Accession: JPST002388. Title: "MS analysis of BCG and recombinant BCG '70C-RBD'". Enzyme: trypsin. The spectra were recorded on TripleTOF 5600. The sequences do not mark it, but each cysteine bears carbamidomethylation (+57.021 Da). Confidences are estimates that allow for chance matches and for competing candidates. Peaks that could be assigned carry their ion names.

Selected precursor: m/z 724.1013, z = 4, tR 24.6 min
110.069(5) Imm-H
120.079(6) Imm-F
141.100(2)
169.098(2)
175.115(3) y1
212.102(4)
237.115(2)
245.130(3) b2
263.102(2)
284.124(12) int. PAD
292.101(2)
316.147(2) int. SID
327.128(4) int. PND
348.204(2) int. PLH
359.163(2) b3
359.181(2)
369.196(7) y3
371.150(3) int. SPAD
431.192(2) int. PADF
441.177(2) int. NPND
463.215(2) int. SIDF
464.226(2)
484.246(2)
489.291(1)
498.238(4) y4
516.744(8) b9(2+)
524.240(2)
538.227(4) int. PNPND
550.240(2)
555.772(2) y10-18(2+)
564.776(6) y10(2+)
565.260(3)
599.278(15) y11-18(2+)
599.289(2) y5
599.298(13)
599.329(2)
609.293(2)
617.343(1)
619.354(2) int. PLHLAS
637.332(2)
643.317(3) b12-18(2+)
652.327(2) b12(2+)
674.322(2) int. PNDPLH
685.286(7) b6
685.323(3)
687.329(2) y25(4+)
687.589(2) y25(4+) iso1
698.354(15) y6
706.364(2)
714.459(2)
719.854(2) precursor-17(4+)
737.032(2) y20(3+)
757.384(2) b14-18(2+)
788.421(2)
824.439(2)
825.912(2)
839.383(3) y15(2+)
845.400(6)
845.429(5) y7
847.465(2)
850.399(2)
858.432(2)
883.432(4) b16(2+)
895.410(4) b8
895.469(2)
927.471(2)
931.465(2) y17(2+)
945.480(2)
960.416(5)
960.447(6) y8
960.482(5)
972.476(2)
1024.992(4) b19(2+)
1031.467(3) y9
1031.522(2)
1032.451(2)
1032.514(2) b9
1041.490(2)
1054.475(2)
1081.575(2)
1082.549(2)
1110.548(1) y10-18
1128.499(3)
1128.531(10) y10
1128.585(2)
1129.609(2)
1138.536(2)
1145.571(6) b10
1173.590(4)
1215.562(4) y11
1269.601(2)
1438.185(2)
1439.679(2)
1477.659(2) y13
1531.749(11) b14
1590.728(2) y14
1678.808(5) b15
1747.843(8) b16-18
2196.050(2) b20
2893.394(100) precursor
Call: FPNPNDPLHLASIDFSPADFVTEGHR
Match confidence: 0.99
Alternatives: nothing close
Theoretical neutral mass: 2892.3831 Da; Error: -2.4 ppm; Bond coverage: 21 of 25; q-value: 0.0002; Precursor neutral mass: 2892.376 Da; Order not shown by the fragments: P4-D6, P7-L8, G24-H25